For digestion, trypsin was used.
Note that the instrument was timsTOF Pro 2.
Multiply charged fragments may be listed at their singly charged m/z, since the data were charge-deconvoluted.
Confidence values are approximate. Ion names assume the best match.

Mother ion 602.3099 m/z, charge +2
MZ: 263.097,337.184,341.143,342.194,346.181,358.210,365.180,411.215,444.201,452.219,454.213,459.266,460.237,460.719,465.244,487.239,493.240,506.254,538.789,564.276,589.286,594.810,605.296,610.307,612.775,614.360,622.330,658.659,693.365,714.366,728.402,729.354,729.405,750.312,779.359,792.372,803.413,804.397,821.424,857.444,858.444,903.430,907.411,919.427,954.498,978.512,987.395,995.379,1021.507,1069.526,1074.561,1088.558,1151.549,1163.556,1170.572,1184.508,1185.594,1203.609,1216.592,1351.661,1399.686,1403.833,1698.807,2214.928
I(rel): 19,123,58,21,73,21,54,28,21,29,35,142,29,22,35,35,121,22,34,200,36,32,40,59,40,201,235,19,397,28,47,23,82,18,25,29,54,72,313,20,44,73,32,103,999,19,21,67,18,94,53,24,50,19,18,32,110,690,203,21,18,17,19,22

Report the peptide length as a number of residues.
Peptide length = 11 residues.

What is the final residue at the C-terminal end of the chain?
Residue: arginine (R).

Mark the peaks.
346.181 is y3 +GNR, 459.266 is y4 +I, 622.330 is y5 +Y, 693.365 is y6 +A, 821.424 is y7 +Q, 411.215 is y7++, 1074.561 is y10 +PGV, 605.296 is y5-NH3, 804.397 is y7-NH3, 365.180 is b4-H2O, 493.240 is b5-H2O, 564.276 is b6-H2O, 1203.609 is prec

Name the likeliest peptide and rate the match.
EPGVQAYIGNR
Confidence: 0.99
Close rivals: n/a

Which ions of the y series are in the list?
y3, y4, y5, y6, y7 and y10.

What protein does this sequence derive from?
Phosphatidylinositol 4-kinase beta (Pi4kb, Q8BKC8), residues 153 to 163.